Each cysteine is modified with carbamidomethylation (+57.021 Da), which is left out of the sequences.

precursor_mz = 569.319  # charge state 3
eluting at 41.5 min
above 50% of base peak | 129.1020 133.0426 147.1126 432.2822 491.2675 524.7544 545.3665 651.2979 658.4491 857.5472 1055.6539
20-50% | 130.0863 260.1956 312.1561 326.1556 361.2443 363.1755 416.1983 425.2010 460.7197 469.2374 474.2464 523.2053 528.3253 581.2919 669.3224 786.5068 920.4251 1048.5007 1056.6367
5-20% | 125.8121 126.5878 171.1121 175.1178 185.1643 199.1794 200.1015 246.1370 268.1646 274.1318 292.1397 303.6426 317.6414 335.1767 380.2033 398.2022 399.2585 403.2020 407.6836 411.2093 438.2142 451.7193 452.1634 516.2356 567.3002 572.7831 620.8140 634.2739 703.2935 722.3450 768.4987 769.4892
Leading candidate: KAGPHCPTAQLIATLK
Certainty: secure, 99%
Competing matches: none
PTMs: only the fixed ones; Chemical formula: C75H128N22O21S; Calculated mass: 1704.9345 Da; Measured neutral mass: 1704.935 Da; Residues the ladder does not order: K1-H5, P7-T8
Fragment assignments: y1-18 (129.10); y1-17 (130.09); immonium C(cam) (133.04); y1 (147.11); int(AQ) (200.10); b5(2+) (246.14); y2 (260.20); int(GPH) (292.14); b6-17(2+) (317.64); b6(2+) (326.16); y3 (361.24); int(AGPH) (363.18); int(PTAQ) (398.20); int(LIAT) (399.26); b8-18(2+) (416.20); b8(2+) (425.20); y4 (432.28); b9-18(2+) (451.72); b9(2+) (460.72); b5-17 (474.25); b5 (491.27); b10-17(2+) (516.24); b10(2+) (524.75); y10(2+) (528.33); y5 (545.37); b11-17(2+) (572.78); b11(2+) (581.29); b6-17 (634.27); b6 (651.30); y6 (658.45); y7-18 (768.50); y7-17 (769.49); y7 (786.51); y8 (857.55); b9 (920.43); b10 (1048.50); y10 (1055.65)

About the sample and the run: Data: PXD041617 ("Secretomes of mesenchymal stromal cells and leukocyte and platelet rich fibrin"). Species: Homo sapiens. The sample: material: L-PRF conditioned medium; extract: conditioned medium, 3 kDa ultrafiltration. Digestion enzyme: trypsin. Acquisition: HCD on LTQ Orbitrap Elite.